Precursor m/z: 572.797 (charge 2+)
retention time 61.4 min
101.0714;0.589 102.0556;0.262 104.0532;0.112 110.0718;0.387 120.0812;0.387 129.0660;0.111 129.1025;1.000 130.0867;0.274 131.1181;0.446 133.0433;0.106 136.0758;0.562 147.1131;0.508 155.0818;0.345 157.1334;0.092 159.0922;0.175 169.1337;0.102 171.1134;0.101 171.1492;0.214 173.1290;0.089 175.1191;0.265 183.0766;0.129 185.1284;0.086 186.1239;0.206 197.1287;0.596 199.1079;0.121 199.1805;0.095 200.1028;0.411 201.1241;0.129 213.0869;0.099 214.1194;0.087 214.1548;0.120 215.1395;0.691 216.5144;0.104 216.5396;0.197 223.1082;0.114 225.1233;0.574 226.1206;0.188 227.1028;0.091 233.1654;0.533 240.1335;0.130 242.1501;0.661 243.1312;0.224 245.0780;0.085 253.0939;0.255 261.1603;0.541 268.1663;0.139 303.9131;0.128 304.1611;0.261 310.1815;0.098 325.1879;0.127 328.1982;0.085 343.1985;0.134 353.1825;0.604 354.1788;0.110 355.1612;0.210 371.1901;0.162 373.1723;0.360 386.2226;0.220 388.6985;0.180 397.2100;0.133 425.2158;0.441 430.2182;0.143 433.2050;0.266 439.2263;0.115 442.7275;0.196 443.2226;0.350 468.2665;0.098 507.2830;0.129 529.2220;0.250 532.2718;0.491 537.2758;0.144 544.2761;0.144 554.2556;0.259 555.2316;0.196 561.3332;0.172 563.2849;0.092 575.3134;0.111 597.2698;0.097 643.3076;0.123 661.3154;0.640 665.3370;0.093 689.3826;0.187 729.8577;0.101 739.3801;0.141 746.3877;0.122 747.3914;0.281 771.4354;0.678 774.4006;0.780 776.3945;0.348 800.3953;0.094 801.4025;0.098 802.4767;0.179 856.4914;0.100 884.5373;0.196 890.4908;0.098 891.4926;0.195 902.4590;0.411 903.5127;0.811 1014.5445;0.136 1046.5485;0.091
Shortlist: {"ELQLEVEER": "secure"}
Elemental formula: C48H81N13O19
Monoisotopic mass: 1143.5772 Da
Bond coverage: 7 of 8
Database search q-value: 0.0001
Protein: Galanin peptides (Gal, P47212)
Residues: 65-73
Observed mass: 1143.579 Da
Marked peaks:
ion	m/z
y1	175.1191
y2	304.1611
y3	433.2050
y4	532.2718
y5	661.3154
y6	774.4006
y7	902.4590
b2	243.1312
b3	371.1901
y5-H2O	643.3076
y7-H2O²⁺	442.7275
y7-NH3²⁺	443.2226
b2-H2O	225.1233
b3-H2O	353.1825
a1	102.0556
a2	215.1395
a3	343.1985
immonium Q	101.0714

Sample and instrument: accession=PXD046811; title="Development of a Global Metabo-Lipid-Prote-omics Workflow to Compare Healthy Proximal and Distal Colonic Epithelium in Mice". The origin of the sample is Mus musculus. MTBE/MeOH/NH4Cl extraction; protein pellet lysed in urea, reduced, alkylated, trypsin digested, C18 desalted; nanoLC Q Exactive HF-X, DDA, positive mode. Experimental condition: genotype: wild type; health: healthy. Protease: trypsin. Run on Q Exactive HF-X, fragmented with HCD.